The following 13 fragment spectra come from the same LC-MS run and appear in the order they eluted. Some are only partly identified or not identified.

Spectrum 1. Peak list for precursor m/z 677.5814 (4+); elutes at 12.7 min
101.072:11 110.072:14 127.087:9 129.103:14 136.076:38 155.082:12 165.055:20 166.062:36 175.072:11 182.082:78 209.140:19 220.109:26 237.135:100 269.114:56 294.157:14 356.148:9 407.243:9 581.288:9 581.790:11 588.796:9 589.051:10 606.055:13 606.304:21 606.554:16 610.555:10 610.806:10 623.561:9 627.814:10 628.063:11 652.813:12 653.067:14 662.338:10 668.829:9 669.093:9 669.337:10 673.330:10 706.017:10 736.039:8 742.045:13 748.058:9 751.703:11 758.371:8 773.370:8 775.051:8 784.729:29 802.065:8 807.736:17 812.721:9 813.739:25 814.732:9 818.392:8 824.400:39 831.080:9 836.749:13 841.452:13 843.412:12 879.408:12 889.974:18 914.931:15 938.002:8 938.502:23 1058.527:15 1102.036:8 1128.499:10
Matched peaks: 182.082 y1 +Y | 269.114 y2 +S | 356.148 y3 +S | 1128.499 y11 | 879.408 y18^2 | 914.931 y19^2 +A | 824.400 y25^3 | 652.813 y26^4 +H | 237.135 b2 +VH | 294.157 b3 +G | 407.243 b4 +L | 662.338 b14^2 | 742.045 b23^3 | 784.729 b24^3 +Q | 813.739 b25^3 +S | 938.502 b19-H2O^2 | 209.140 a2 | 673.330 precursor-NH3^4 | 175.072 internal-SS | 101.072 imm Q | 110.072 imm H | 136.076 imm Y | 653.067 y26^4 13C
Proposed peptide: VHGLSKEQASASGAQKGRTQ[Deamidated]GGSQSSY
Confidence: 40%
Could also be: VHGLSKEQASASGAQKGRTQGGSQ[Deamidated]SSY, 40%

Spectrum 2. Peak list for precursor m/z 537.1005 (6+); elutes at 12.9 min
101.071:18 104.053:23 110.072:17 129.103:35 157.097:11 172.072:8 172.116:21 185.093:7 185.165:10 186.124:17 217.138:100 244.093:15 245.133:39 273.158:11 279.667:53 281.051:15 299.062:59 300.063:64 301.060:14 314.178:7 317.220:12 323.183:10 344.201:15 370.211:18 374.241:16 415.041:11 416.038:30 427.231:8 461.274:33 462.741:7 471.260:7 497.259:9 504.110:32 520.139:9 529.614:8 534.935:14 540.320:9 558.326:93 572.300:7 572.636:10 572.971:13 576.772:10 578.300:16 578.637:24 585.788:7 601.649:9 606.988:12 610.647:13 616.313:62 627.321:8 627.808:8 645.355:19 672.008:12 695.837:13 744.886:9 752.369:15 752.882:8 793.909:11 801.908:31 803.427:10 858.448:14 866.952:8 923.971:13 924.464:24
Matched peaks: 317.220 y3 +KGL | 374.241 y4 +G | 461.274 y5 +S | 558.326 y6 +P | 279.667 y6^2 | 645.355 y7 +S | 323.183 y7^2 | 245.133 b2 +MI | 344.201 b3 +V | 866.952 b16^2 | 578.300 b16^3 | 923.971 b17^2 +N | 616.313 b17^3 | 540.320 y6-H2O | 314.178 y7-H2O^2 | 793.909 b15-H2O^2 | 217.138 a2 | 157.097 internal-PS-CO | 172.072 internal-GN | 185.093 internal-PS | 186.124 internal-KG | 244.093 internal-QD | 273.158 internal-SGK | 370.211 internal-PSGK | 427.231 internal-PSGKG | 101.071 imm Q | 104.053 imm M | 110.072 imm H | 578.637 b16^3 13C | 924.464 b17^2 13C
Proposed peptide: MIVIHHKGGQAHHGTQNPSQDQGNSPSGKGL
Confidence: 90%
Could also be: nothing close
Molecular formula: C134H213N47O44S
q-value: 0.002
Peptide ends: one end was not made by the enzyme

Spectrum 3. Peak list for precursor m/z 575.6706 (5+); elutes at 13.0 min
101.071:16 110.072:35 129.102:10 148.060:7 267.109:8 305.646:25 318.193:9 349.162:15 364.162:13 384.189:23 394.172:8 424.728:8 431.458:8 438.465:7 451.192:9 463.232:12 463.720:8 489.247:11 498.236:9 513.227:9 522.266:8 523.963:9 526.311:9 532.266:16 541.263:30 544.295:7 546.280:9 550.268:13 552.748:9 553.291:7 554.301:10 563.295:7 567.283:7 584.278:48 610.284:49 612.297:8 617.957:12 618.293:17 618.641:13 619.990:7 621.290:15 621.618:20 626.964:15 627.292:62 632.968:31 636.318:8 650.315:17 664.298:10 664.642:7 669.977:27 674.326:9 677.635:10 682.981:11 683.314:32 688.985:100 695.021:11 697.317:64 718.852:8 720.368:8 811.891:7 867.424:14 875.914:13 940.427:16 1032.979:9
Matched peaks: 148.060 y1 +E | 384.189 y3 +HV | 513.227 y4 +E | 610.284 y5 +P | 305.646 y5^2 | 697.317 y6 +S | 349.162 y6^2 | 867.424 y8 +GL | 627.292 y11^2 +EEQ | 526.311 b4 | 424.728 b7^2 +HGQ | 489.247 b8^2 +E | 650.315 b11^2 +QGH | 718.852 b12^2 +H | 541.263 b14^3 +GQ | 875.914 b15^2 +E | 584.278 b15^3 | 940.427 b16^2 +E | 669.977 b17^3 +Q | 1032.979 b18^2 +G | 688.985 b18^3 | 267.109 internal-EH | 364.162 internal-PEH | 451.192 internal-SPEH | 463.232 internal-PEHV | 101.071 imm Q | 110.072 imm H
Proposed peptide: RQQLHGQEQGHHGQEEQGLSPEHVE
Confidence: 99%
Could also be: nothing close
Molecular formula: C118H180N42O43
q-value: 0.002
Peptide ends: one end was not made by the enzyme

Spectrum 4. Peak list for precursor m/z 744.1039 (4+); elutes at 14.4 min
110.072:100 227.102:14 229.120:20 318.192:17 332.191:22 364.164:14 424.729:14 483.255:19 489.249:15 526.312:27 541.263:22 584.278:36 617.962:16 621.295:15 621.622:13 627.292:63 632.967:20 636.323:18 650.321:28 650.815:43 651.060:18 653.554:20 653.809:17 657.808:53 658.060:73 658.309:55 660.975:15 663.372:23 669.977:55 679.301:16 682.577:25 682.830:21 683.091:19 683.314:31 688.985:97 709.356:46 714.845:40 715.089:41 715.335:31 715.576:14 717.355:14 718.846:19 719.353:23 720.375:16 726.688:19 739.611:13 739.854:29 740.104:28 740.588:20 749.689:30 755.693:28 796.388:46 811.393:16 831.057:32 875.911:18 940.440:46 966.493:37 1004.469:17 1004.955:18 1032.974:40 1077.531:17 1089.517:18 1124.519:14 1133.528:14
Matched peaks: 483.255 y4 | 709.356 y6 +PE | 796.388 y7 +S | 966.493 y9 +GL | 526.312 b4 | 663.372 b5 +H | 332.191 b5^2 | 424.729 b7^2 +GQ | 489.249 b8^2 +E | 650.321 b11^2 +QGH | 718.846 b12^2 +H | 811.393 b14^2 +GQ | 541.263 b14^3 | 875.911 b15^2 +E | 584.278 b15^3 | 940.440 b16^2 +E | 627.292 b16^3 | 1004.469 b17^2 +Q | 669.977 b17^3 | 1032.974 b18^2 +G | 688.985 b18^3 | 1089.517 b19^2 +L | 726.688 b19^3 | 755.693 b20^3 +S | 831.057 b22^3 +PE | 229.120 y2-H2O | 1077.531 y10-NH3 | 1124.519 b20-NH3^2 | 739.611 precursor-H2O^4 | 739.854 precursor-NH3^4 | 227.102 internal-PE | 364.164 internal-PEH | 110.072 imm H | 719.353 b12^2 13C | 740.104 precursor-NH3^4 13C
Proposed peptide: RQQLHGQEQGHHGQEEQGLSPEHVEV
Confidence: 99%
Could also be: nothing close
Molecular formula: C123H189N43O44
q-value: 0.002
Peptide ends: one end was not made by the enzyme

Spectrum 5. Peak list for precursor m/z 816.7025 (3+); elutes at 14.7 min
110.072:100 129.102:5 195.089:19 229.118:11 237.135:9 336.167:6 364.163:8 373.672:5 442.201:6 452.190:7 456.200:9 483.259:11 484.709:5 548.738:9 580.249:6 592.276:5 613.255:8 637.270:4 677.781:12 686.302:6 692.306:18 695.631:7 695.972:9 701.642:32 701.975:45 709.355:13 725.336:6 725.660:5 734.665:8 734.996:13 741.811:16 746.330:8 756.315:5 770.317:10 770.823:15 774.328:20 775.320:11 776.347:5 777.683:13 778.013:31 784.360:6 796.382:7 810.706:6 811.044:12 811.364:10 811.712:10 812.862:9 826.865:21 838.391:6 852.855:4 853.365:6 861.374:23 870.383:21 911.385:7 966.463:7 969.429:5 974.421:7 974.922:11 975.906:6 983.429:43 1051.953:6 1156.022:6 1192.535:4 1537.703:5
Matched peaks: 483.259 y4 | 709.355 y6 +PE | 796.382 y7 +S | 1537.703 y14 | 1156.022 y21^2 | 195.089 b2 +HG | 452.190 b4 +QE | 580.249 b5 +Q | 637.270 b6 +G | 774.328 b7 +H | 911.385 b8 +H | 456.200 b8^2 | 484.709 b9^2 +G | 548.738 b10^2 +Q | 613.255 b11^2 +E | 677.781 b12^2 +E | 741.811 b13^2 +Q | 770.317 b14^2 +G | 826.865 b15^2 +L | 870.383 b16^2 +S | 983.429 b18^2 +PE | 1051.953 b19^2 +H | 229.118 y2-H2O | 756.315 b7-H2O | 861.374 b16-H2O^2 | 974.421 b18-H2O^2 | 974.922 b18-NH3^2 | 746.330 a7 | 810.706 precursor-H2O^3 | 237.135 internal-HV | 364.163 internal-PEH | 592.276 internal-PEHVE | 110.072 imm H | 770.823 b14^2 13C | 811.044 precursor-H2O^3 13C
Proposed peptide: HGQEQGHHGQEEQGLSPEHVEV
Confidence: 99%
Could also be: nothing close
Molecular formula: C101H150N34O38
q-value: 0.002
Peptide ends: one end was not made by the enzyme

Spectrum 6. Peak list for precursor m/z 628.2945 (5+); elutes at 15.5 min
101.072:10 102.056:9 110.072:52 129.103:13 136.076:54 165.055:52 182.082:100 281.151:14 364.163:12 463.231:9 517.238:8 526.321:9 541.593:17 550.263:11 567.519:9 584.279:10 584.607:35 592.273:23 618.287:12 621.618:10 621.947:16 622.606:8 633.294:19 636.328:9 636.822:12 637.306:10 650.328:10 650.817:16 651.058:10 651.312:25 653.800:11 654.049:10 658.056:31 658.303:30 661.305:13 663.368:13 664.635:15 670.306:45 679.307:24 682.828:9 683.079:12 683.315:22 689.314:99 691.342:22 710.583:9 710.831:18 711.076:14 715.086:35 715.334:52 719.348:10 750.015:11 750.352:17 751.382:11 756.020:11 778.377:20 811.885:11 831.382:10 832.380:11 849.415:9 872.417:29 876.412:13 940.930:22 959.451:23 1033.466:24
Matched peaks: 182.082 y1 +Y | 281.151 y2 +V | 872.417 y7 | 959.451 y8 +S | 663.368 b5 | 650.817 b11^2 | 719.348 b12^2 +H | 811.885 b14^2 +GQ | 541.593 b14^3 | 876.412 b15^2 +E | 584.607 b15^3 | 940.930 b16^2 +E | 670.306 b17^3 +Q | 1033.466 b18^2 +G | 689.314 b18^3 | 756.020 b20^3 +LS | 831.382 b22^3 +PE | 710.831 b12-NH3^2 | 364.163 internal-PEH | 463.231 internal-PEHV | 592.273 internal-PEHVE | 691.342 internal-PEHVEV | 101.072 imm Q | 102.056 imm E | 110.072 imm H | 136.076 imm Y
Proposed peptide: RQQLHGQEQ[Deamidated]GHHGQEEQGLSPEHVEVY
Confidence: 55%
Could also be: RQQLHGQ[Deamidated]EQGHHGQEEQGLSPEHVEVY, 35%

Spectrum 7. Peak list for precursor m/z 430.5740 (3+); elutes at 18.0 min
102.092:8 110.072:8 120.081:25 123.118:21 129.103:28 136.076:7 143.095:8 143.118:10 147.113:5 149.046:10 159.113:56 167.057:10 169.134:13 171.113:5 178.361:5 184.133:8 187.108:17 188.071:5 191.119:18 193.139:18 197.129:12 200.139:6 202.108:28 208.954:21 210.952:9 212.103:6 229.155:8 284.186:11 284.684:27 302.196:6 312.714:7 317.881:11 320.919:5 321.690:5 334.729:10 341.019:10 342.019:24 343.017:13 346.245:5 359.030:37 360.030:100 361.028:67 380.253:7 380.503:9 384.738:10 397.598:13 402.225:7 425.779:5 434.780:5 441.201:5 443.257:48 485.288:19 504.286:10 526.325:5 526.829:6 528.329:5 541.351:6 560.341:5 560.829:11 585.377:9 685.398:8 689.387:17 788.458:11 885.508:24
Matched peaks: 147.113 y1 +K | 346.245 y3 +AK | 560.341 y5 +DV | 689.387 y6 +E | 788.458 y7 +V | 885.508 y8 +P | 443.257 y8^2 | 187.108 b2 +SV | 129.103 y1-H2O | 159.113 a2 | 441.201 internal-PVED | 120.081 imm F
Proposed peptide: SVAFPVEDVAKK
Confidence: 99%
Could also be: nothing close
Molecular formula: C59H96N14O18
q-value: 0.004
Peptide ends: one end was not made by the enzyme

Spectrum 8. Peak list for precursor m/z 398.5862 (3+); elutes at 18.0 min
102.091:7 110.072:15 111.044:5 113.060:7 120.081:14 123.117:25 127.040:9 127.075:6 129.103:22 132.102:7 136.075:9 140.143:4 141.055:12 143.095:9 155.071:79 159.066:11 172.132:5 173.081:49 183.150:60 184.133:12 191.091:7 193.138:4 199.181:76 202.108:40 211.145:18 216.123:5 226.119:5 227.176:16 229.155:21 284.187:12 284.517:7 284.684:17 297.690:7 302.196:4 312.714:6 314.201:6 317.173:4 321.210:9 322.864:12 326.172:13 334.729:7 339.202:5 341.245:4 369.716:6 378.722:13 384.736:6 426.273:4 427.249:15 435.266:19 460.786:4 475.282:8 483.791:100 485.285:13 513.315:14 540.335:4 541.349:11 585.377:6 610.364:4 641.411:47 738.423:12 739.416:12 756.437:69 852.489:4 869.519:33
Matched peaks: 132.102 y1 +L | 229.155 y2 +P | 513.315 y4 +RQ | 641.411 y5 +K | 321.210 y5^2 | 756.437 y6 +D | 378.722 y6^2 | 869.519 y7 +L | 435.266 y7^2 | 483.791 y8^2 +P | 322.864 y8^3 | 540.335 y9^2 +L | 227.176 b2 +IL | 211.145 y2-H2O | 339.202 y3-H2O | 738.423 y6-H2O | 739.416 y6-NH3 | 369.716 y6-H2O^2 | 852.489 y7-NH3 | 475.282 y8-NH3^2 | 199.181 a2 | 226.119 internal-QP | 326.172 internal-PLD | 610.364 internal-PLDKR
Proposed peptide: ILPLDKRQPL via the M+1 peak
Confidence: 99%
Could also be: nothing close
Molecular formula: C55H97N15O14

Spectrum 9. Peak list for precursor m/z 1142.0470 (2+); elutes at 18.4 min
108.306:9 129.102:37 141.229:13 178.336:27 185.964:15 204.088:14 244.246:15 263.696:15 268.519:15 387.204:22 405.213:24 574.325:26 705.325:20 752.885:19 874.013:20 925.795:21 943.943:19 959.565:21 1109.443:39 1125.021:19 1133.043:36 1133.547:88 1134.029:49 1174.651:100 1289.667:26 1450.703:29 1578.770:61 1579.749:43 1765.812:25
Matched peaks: 574.325 y5 | 959.565 y9 | 1174.651 y12 +GGT | 1289.667 y13 +D | 405.213 b3 +KFE | 1109.443 b9 | 387.204 b3-H2O | 1133.043 precursor-H2O^2 | 1133.547 precursor-NH3^2
Proposed peptide: KFEN[Deamidated]WGAC[Carbamidomethyl]DGGTGTKVRQGTL
Confidence: 80%
Could also be: KFENWGAC[Carbamidomethyl]DGGTGTKVRQGTL via the M+1 peak, 10%

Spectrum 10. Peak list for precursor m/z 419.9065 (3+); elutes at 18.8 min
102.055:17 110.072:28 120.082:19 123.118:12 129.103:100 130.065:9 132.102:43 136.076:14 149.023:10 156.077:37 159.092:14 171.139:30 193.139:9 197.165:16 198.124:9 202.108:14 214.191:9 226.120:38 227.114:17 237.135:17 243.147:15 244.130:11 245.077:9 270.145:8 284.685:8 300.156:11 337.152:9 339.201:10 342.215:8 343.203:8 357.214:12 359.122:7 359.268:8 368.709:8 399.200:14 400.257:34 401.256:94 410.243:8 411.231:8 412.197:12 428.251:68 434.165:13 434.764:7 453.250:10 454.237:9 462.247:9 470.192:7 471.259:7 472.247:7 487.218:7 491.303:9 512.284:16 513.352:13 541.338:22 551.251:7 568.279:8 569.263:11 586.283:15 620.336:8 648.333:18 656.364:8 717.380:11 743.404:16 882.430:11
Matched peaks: 132.102 y1 +L | 359.268 y3 +KV | 717.380 y6 +N[Deamidated]EN | 357.214 b3 +KID | 428.251 b4 +A | 541.338 b5 +L | 656.364 b6 +N[Deamidated] | 339.201 b3-H2O | 410.243 b4-H2O | 882.430 b8-NH3 | 214.191 a2 | 400.257 a4 | 300.156 internal-IDA | 342.215 internal-NKV | 359.122 internal-N[Deamidated]EN | 471.259 internal-ENKV | 487.218 internal-N[Deamidated]ENK | 102.055 imm E
Proposed peptide: KIDALN[Deamidated]ENKVL
Confidence: 85%
Could also be: KIDALNEN[Deamidated]KVL, 10%
Molecular formula: C55H96N14O19

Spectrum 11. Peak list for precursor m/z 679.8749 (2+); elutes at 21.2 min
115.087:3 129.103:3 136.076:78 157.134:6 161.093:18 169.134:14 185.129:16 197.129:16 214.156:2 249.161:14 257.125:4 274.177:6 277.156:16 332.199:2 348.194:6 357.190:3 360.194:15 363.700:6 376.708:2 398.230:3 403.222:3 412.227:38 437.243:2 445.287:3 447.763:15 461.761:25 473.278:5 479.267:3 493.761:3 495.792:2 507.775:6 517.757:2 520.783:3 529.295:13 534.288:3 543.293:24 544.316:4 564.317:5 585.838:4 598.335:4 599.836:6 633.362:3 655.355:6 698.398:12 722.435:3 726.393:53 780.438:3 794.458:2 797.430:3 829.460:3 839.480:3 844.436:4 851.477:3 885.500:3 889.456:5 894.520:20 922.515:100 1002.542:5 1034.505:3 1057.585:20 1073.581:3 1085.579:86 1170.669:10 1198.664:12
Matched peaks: 161.093 y2 +AA | 274.177 y3 +L | 437.243 y4 +Y | 633.362 y6 +PV | 357.190 b3 +AER | 598.335 b6 +IGA | 655.355 b7 +G | 726.393 b8 +A | 363.700 b8^2 | 412.227 b9^2 +P | 922.515 b10 +V | 461.761 b10^2 | 1085.579 b11 +Y | 543.293 b11^2 | 1198.664 b12 +L | 599.836 b12^2 | 403.222 b9-H2O^2 | 534.288 b11-H2O^2 | 698.398 a8 | 894.520 a10 | 1057.585 a11 | 1170.669 a12 | 157.134 internal-LA-CO | 169.134 internal-PV-CO | 185.129 internal-LA | 197.129 internal-PV | 249.161 internal-YL-CO | 257.125 internal-GAGA | 277.156 internal-YL | 348.194 internal-YLA | 360.194 internal-PVY | 473.278 internal-PVYL | 544.316 internal-PVYLA | 136.076 imm Y
Proposed peptide: AERIGAGAPVYLAA
Confidence: 99%
Could also be: nothing close
Molecular formula: C61H99N17O18
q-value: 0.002
Peptide ends: one end was not made by the enzyme

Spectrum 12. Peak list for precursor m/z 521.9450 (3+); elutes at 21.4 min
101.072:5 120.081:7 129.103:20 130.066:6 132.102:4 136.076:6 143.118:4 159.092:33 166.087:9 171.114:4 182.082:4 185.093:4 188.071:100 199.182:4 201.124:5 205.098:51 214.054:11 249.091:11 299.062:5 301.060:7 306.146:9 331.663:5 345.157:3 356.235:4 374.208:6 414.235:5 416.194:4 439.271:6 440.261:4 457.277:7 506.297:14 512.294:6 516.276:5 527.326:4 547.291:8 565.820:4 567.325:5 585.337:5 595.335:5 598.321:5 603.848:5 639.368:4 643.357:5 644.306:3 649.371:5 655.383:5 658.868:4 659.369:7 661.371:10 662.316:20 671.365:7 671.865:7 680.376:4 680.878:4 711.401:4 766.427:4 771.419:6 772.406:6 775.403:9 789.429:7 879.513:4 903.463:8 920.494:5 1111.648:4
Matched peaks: 205.098 y1 +W | 306.146 y2 +T | 661.371 y6 | 789.429 y7 +Q | 249.091 b2 +TM[Oxidation] | 547.291 b5 +KGL | 662.316 b6 +D | 331.663 b6^2 | 775.403 b7 +I | 903.463 b8 +Q | 516.276 b9^2 +K | 565.820 b10^2 +V | 680.376 b13^2 +AGT | 345.157 y3-H2O | 643.357 y6-H2O | 771.419 y7-H2O | 772.406 y7-NH3 | 649.371 y12-H2O^2 | 185.093 b2-CH4SO | 416.194 b4-H2O | 598.321 b6-CH4SO | 644.306 b6-H2O | 711.401 b7-CH4SO | 671.365 b13-H2O^2 | 671.865 b13-NH3^2 | 143.118 internal-GL-CO | 171.114 internal-GL | 414.235 internal-KGLD | 101.072 imm Q | 159.092 imm W | 680.878 b13^2 13C
Proposed peptide: TM[Oxidation]KGLDIQKVAGTW
Confidence: 99%
Could also be: nothing close
Molecular formula: C69H114N18O21S
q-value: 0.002
Peptide ends: one end was not made by the enzyme

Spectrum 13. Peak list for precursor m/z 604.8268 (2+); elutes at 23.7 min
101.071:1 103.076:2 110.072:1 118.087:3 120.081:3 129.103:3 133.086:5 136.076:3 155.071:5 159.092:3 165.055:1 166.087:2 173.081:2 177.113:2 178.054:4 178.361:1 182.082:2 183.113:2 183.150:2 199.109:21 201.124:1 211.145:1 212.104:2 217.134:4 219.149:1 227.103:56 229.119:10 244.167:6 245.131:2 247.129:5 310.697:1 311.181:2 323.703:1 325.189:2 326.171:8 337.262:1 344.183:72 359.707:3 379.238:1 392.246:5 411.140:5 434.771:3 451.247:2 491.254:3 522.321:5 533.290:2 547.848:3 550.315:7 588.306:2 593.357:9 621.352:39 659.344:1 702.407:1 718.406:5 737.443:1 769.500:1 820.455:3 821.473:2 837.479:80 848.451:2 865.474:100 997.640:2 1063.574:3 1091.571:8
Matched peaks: 118.087 y1 +V | 247.129 y2 +E | 344.183 y3 +P | 491.254 y4 +F | 588.306 y5 +P | 659.344 y6 +A | 451.247 b3 +RFF | 550.315 b4 +V | 621.352 b5 +A | 311.181 b5^2 | 718.406 b6 +P | 359.707 b6^2 | 865.474 b7 +F | 1091.571 b9 +PE | 229.119 y2-H2O | 326.171 y3-H2O | 533.290 b4-NH3 | 848.451 b7-NH3 | 522.321 a4 | 593.357 a5 | 837.479 a7 | 1063.574 a9 | 199.109 internal-PE-CO | 217.134 internal-PF-CO | 227.103 internal-PE | 245.131 internal-PF | 120.081 imm F
Proposed peptide: RFFVAPFPEV
Confidence: 99%
Could also be: nothing close
Molecular formula: C61H85N13O13
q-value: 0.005
Peptide ends: one end was not made by the enzyme

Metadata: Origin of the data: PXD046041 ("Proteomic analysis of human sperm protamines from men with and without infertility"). The sample under study is from Homo sapiens. The sample: material: sperm; extract: acid-extracted protamines, gel bands of protamine 1 and 2. The protease here was chymotrypsin. Analysis was carried out on Orbitrap Fusion Lumos.